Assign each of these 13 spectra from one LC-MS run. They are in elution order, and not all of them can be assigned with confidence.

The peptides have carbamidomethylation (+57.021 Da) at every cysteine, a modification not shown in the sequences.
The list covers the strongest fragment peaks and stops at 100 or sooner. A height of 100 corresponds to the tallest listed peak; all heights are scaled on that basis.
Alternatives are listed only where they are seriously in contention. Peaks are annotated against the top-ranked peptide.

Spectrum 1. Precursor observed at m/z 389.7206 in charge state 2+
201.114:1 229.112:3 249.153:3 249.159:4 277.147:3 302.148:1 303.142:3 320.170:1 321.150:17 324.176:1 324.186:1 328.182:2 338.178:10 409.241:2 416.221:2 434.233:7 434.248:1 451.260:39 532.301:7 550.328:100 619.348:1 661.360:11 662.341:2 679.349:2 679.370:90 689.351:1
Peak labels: [(338.178, "y3 +GYV"), (451.260, "y4 +L"), (550.328, "y5 +V"), (679.370, "y6 +E"), (661.360, "b6")]
Likeliest peptide: VEVLGYV - confident
Calculated mass: 777.4273 Da | Mass error: -0.8 ppm | Bond coverage: 5 of 6

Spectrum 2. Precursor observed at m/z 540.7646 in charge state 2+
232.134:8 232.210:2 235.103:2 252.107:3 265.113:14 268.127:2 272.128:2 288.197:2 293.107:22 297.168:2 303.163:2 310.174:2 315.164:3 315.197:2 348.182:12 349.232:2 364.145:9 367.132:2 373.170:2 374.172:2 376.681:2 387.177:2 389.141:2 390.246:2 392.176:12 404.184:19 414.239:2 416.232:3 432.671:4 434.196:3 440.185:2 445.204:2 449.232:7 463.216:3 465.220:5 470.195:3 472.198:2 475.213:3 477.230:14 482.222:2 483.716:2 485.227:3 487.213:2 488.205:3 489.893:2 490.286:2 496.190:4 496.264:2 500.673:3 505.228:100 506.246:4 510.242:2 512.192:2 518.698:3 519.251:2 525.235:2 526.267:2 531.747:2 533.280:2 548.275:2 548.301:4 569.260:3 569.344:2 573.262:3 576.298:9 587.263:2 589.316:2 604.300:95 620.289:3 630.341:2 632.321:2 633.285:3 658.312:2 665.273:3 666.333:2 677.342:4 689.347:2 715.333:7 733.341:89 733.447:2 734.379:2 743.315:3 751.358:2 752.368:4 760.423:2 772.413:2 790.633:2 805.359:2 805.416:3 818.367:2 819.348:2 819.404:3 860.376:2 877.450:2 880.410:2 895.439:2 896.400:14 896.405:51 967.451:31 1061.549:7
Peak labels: [(232.134, "y2 +GR"), (404.184, "y4 +GD"), (505.228, "y5 +T"), (604.300, "y6 +V"), (733.341, "y7 +E"), (896.405, "y8 +Y"), (967.451, "y9 +A"), (477.230, "b4"), (576.298, "b5 +V"), (677.342, "b6 +T"), (488.205, "y5-NH3"), (715.333, "y7-H2O"), (440.185, "y8-NH3²⁺"), (475.213, "y9-H2O²⁺"), (449.232, "a4"), (548.301, "a5"), (364.145, "int. AYE"), (373.170, "int. VTGD"), (392.176, "int. YEV"), (463.216, "int. AYEV")]
Likeliest peptide: LAYEVTGDGR - confident
Calculated mass: 1079.5247 Da | Mass error: -9.3 ppm | Bond coverage: 7 of 9

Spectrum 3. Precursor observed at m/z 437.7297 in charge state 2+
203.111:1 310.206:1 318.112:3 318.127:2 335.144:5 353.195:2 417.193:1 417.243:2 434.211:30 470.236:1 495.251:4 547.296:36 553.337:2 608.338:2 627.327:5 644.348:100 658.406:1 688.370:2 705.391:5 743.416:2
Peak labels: [(335.144, "y2 +CR"), (434.211, "y3 +V"), (547.296, "y4 +L"), (644.348, "y5 +P"), (743.416, "y6 +V"), (627.327, "y5-NH3"), (470.236, "int. PLVC")]
Likeliest peptide: MVPLVCR - possible; MVPIVCR - possible
Mass alone cannot separate the I and L versions.

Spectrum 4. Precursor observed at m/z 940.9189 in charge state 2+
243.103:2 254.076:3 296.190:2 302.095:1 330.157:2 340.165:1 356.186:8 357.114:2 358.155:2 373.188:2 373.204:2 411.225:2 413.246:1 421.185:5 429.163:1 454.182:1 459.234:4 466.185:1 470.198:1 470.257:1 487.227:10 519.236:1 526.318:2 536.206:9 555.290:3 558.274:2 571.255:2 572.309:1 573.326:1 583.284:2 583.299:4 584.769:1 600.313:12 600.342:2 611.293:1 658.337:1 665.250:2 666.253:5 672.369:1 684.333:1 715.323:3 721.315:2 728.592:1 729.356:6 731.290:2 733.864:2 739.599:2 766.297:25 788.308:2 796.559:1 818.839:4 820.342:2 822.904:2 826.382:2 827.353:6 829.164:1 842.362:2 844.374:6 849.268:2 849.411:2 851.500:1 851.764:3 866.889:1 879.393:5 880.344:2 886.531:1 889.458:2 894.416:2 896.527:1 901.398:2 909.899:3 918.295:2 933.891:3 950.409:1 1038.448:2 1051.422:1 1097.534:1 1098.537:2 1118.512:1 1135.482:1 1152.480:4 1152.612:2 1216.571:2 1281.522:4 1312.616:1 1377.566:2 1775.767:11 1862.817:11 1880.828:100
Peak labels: [(421.185, "y3 +NCK"), (536.206, "y4 +D"), (665.250, "y5 +E"), (766.297, "y6 +T"), (879.393, "y7 +I"), (519.236, "y9²⁺ +GT"), (1152.480, "y10 +D"), (1281.522, "y11 +E"), (827.353, "y14²⁺ +QMI"), (356.186, "b3 +LNQ"), (487.227, "b4 +M"), (600.313, "b5 +I"), (729.356, "b6 +E"), (844.374, "b7 +D"), (901.398, "b8 +G"), (1216.571, "b11 +TIT"), (1377.566, "y12-NH3"), (818.839, "y14-NH3²⁺"), (470.198, "b4-NH3"), (583.284, "b5-NH3"), (826.382, "b7-H2O"), (1097.534, "b10-H2O"), (459.234, "a4"), (1880.828, "precursor"), (302.095, "int. EDG"), (373.188, "int. QMI"), (373.204, "int. GTIT")]
Likeliest peptide: LNQMIEDGTITEDNCK - confident
Calculated mass: 1879.8292 Da | Mass error: -3.2 ppm | Bond coverage: 12 of 15

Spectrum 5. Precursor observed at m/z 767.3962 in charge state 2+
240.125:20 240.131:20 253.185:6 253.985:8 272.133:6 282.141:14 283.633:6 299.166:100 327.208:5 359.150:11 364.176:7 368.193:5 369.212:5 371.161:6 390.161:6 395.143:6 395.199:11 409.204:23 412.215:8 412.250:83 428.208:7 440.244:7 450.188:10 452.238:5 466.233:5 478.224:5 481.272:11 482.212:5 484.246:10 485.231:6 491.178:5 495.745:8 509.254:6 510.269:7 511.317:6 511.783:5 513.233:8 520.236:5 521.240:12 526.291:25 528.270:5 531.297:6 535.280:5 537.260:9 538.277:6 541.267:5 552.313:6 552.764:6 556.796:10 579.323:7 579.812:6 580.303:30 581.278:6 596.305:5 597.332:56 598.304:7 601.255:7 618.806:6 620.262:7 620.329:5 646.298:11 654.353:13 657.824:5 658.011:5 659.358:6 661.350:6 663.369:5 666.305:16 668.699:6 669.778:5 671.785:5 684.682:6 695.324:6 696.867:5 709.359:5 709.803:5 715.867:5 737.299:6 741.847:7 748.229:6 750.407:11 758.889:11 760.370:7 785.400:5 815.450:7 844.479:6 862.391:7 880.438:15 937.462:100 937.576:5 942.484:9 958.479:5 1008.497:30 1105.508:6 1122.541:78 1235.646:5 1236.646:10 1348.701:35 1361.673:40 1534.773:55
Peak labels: [(409.204, "y3 +FDK"), (537.260, "y4 +Q"), (666.305, "y5 +E"), (880.438, "y7 +LT"), (937.462, "y8 +G"), (1008.497, "y9 +A"), (1122.541, "y10 +N"), (1235.646, "y11 +L"), (1348.701, "y12 +L"), (299.166, "b3 +NAL"), (412.250, "b4 +L"), (526.291, "b5 +N"), (597.332, "b6 +A"), (654.353, "b7 +G"), (520.236, "y4-NH3"), (495.745, "y9-H2O²⁺"), (1105.508, "y10-NH3"), (552.764, "y10-H2O²⁺"), (282.141, "b3-NH3"), (579.323, "b6-H2O"), (580.303, "b6-NH3"), (750.407, "b8-NH3"), (758.889, "precursor-NH3²⁺")]
Likeliest peptide: NALLNAGLTEQFDK - confident
Calculated mass: 1532.7835 Da | Mass error: -3.7 ppm | Bond coverage: 9 of 13

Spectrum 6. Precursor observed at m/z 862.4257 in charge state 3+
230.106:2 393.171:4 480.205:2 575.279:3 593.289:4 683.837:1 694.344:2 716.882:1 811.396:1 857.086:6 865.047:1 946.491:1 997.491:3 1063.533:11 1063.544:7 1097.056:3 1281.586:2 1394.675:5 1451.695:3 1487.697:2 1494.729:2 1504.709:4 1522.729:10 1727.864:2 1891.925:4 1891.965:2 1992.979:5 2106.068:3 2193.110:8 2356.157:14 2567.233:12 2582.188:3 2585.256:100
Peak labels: [(1063.544, "y9"), (716.882, "y13²⁺"), (1891.925, "y17"), (1992.979, "y18 +T"), (2106.068, "y19 +L"), (2193.110, "y20 +S"), (1097.056, "y20²⁺"), (2356.157, "y21 +Y"), (393.171, "b3 +TQY"), (480.205, "b4 +S"), (593.289, "b5 +L"), (694.344, "b6 +T"), (1281.586, "b11"), (1394.675, "b12 +L"), (1451.695, "b13 +G"), (1522.729, "b14 +A"), (575.279, "b5-H2O"), (1504.709, "b14-H2O"), (1494.729, "a14"), (2585.256, "precursor")]
Likeliest peptide: TQYSLTDDQTKLGAPTDFEVTVR - probable
Calculated mass: 2584.2657 Da | Mass error: -4.0 ppm | Bond coverage: 10 of 22

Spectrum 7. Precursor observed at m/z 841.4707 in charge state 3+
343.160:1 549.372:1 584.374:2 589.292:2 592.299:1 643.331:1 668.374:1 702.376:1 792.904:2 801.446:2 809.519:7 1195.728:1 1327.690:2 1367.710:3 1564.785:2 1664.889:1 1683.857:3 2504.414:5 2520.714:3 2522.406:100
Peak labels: [(584.374, "y5"), (809.519, "y7 +PK"), (1195.728, "y11"), (1327.690, "b12"), (2522.406, "precursor")]
Likeliest peptide: LREITVDSALNDATTLPKPILNK - possible

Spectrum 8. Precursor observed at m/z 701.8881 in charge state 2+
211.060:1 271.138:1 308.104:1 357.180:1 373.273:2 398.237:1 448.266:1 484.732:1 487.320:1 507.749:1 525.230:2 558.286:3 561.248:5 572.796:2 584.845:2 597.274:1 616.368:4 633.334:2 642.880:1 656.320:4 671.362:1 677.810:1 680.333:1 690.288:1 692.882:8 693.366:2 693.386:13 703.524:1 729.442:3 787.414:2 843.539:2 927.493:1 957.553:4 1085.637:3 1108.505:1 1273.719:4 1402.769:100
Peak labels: [(373.273, "y3 +LLK"), (487.320, "y4 +N"), (616.368, "y5 +E"), (729.442, "y6 +L"), (957.553, "y8 +DI"), (1085.637, "y9 +K"), (1273.719, "y11 +ST"), (561.248, "b5"), (787.414, "b7 +IL"), (584.845, "y10-H2O²⁺"), (656.320, "b6-H2O"), (692.882, "precursor-H2O²⁺"), (693.366, "precursor-NH3²⁺"), (1402.769, "precursor"), (693.386, "precursor-H2O²⁺ isotope")]
Likeliest peptide: ESTKDILENLLK - confident
Calculated mass: 1401.7715 Da | Mass error: -7.0 ppm | Bond coverage: 8 of 11

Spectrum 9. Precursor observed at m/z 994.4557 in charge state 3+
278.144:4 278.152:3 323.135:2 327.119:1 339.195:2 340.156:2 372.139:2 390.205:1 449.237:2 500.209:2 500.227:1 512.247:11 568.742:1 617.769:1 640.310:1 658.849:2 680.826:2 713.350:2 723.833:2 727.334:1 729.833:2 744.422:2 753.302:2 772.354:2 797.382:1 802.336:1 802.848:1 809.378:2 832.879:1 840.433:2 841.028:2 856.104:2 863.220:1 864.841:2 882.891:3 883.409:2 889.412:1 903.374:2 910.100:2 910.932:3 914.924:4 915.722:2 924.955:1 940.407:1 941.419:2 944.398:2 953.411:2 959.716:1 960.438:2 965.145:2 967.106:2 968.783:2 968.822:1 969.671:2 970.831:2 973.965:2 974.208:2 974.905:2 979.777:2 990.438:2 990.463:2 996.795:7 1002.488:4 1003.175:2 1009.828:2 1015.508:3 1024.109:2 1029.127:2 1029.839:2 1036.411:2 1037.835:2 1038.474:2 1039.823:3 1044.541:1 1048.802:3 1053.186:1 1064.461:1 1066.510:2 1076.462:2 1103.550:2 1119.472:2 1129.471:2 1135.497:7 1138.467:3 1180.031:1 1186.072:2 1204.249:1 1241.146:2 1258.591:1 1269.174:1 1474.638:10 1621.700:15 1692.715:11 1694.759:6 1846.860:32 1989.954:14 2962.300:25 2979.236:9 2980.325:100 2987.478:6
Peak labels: [(278.152, "y2 +MK"), (512.247, "y4 +YA"), (1002.488, "y8"), (1103.550, "y9 +T"), (680.826, "y12²⁺ +AAD"), (1846.860, "y16"), (1036.411, "b9"), (1135.497, "b10 +V"), (1474.638, "b13 +PNQ"), (1621.700, "b14 +F"), (990.438, "b18²⁺"), (1129.471, "b20²⁺ +YD"), (809.378, "y14-H2O²⁺"), (914.924, "y16-H2O²⁺"), (802.848, "b14-NH3²⁺")]
Likeliest peptide: AYEDANKDEVPNQFAADTYDVIYAMK - possible; AYEDANKDEVPNQFAADTYDVLYAMK - unlikely
Mass alone cannot separate the I and L versions.

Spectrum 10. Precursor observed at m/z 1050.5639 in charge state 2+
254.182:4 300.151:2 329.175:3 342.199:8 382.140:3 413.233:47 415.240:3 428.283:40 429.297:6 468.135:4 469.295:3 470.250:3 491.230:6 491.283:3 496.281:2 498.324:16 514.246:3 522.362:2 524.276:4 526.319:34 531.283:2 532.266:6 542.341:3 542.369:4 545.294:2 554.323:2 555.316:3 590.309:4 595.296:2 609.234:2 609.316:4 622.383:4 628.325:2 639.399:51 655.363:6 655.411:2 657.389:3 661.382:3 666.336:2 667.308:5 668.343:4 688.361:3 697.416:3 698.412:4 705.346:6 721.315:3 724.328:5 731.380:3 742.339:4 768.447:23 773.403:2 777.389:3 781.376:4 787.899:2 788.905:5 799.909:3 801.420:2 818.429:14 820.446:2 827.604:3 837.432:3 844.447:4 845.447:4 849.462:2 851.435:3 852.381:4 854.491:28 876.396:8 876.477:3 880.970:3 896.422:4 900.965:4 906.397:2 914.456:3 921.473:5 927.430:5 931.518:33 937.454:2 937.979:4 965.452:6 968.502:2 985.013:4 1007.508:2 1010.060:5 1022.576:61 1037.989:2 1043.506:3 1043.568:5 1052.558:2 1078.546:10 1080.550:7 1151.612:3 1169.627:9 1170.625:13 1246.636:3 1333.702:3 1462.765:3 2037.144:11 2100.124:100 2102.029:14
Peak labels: [(428.283, "y4"), (854.491, "y8"), (1022.576, "y10 +PA"), (1169.627, "y11 +M(ox)"), (731.380, "y13²⁺ +EY"), (787.899, "y14²⁺ +L"), (844.447, "y15²⁺ +I"), (342.199, "b3 +LLD"), (413.233, "b4 +A"), (526.319, "b5 +I"), (639.399, "b6 +L"), (768.447, "b7 +E"), (931.518, "b8 +Y"), (1078.546, "b9 +M(ox)"), (1246.636, "b11 +PA"), (1151.612, "y11-H2O"), (985.013, "y18-H2O²⁺"), (498.324, "a5"), (2100.124, "precursor"), (300.151, "int. LDA"), (1170.625, "y11 isotope")]
Likeliest peptide: LLDAILEYM(ox)PAPTDIPAIK - confident
Calculated mass: 2099.1224 Da | Mass error: -4.4 ppm | Bond coverage: 9 of 18

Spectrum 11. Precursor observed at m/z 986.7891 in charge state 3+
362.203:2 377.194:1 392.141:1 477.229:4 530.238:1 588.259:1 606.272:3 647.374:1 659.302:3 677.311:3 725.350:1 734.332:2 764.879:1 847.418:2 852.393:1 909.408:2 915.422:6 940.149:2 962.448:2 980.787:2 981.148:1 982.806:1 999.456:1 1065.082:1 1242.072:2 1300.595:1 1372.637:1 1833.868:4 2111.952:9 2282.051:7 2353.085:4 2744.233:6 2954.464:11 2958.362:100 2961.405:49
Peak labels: [(647.374, "y6"), (725.350, "y12²⁺"), (1833.868, "y16"), (2111.952, "y18 +DY"), (2282.051, "y20 +GL"), (2353.085, "y21 +A"), (2744.233, "y24 +FDE"), (1372.637, "y24²⁺"), (362.203, "b3 +TLF"), (477.229, "b4 +D"), (606.272, "b5 +E"), (677.311, "b6 +A"), (734.332, "b7 +G"), (847.418, "b8 +L"), (962.448, "b9 +D"), (588.259, "b5-H2O"), (659.302, "b6-H2O"), (980.787, "precursor-H2O³⁺"), (2958.362, "precursor"), (392.141, "int. FDE")]
Likeliest peptide: TLFDEAGLDYPTADWTWDDVTEAAKK - probable
Calculated mass: 2957.3607 Da | Mass error: -5.1 ppm | Bond coverage: 11 of 25

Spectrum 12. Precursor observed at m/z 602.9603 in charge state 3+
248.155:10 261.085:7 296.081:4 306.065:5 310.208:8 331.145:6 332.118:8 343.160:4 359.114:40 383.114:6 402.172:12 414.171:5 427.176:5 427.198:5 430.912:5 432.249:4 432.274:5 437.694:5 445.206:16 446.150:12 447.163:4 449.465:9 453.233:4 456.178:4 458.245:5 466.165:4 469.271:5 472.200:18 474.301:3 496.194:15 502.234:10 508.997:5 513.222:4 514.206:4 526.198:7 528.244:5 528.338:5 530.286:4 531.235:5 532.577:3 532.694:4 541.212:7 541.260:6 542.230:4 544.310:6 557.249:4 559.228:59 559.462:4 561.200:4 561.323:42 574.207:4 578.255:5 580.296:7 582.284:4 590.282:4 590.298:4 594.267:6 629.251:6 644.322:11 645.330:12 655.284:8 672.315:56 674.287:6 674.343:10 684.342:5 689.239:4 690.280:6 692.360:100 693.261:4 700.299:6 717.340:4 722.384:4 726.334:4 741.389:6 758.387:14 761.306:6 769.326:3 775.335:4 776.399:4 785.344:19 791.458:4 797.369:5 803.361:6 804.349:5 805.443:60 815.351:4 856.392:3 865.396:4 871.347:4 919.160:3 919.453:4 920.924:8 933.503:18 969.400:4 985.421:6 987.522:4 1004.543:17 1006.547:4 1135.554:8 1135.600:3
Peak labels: [(248.155, "y2 +TK"), (432.274, "y4 +AI"), (561.323, "y5 +E"), (692.360, "y6 +M"), (805.443, "y7 +I"), (933.503, "y8 +Q"), (1004.543, "y9 +A"), (1135.600, "y10 +M"), (559.228, "b5"), (672.315, "b6 +I"), (803.361, "b7 +M"), (674.343, "y6-H2O"), (458.245, "y8-H2O²⁺"), (987.522, "y9-NH3"), (541.212, "b5-H2O"), (655.284, "b6-NH3"), (785.344, "b7-H2O"), (856.392, "b8-H2O"), (985.421, "b9-NH3"), (531.235, "a5"), (644.322, "a6"), (343.160, "int. IND"), (445.206, "int. EIMA"), (472.200, "int. INDE")]
Likeliest peptide: SINDEIMAQIMEAITK - confident
Calculated mass: 1805.8903 Da | Mass error: -17.3 ppm | Bond coverage: 9 of 15

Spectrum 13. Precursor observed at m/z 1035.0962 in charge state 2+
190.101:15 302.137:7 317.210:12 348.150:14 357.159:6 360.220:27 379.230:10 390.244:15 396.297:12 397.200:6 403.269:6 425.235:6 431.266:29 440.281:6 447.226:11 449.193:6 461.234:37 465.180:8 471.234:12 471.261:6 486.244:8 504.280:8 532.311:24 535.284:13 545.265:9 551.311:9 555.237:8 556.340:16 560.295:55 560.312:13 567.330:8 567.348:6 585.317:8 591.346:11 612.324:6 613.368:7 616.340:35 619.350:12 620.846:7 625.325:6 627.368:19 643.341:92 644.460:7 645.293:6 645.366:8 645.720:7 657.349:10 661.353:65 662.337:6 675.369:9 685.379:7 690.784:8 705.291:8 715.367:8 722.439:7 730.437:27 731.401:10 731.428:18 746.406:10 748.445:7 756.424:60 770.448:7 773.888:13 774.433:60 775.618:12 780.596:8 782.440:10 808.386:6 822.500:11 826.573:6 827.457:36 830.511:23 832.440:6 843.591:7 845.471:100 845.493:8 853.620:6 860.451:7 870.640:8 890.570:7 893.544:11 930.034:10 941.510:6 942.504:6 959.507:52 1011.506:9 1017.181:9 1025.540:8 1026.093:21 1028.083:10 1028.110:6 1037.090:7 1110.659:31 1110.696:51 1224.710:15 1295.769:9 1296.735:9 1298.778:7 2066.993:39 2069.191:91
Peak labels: [(730.437, "y6"), (1110.659, "y10"), (1224.710, "y11 +N"), (1295.769, "y12 +A"), (431.266, "b4"), (560.312, "b5 +E"), (661.353, "b6 +T"), (774.433, "b7 +I"), (845.471, "b8 +A"), (959.507, "b9 +N"), (643.341, "b6-H2O"), (756.424, "b7-H2O"), (827.457, "b8-H2O"), (941.510, "b9-H2O"), (942.504, "b9-NH3"), (403.269, "a4"), (532.311, "a5"), (1026.093, "precursor-H2O²⁺"), (2069.191, "precursor"), (461.234, "int. LFAE")]
Likeliest peptide: VLFAETIANPALVILDIEK - probable
Calculated mass: 2068.1820 Da | Mass error: -2.0 ppm | Bond coverage: 7 of 18

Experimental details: Protease used: trypsin.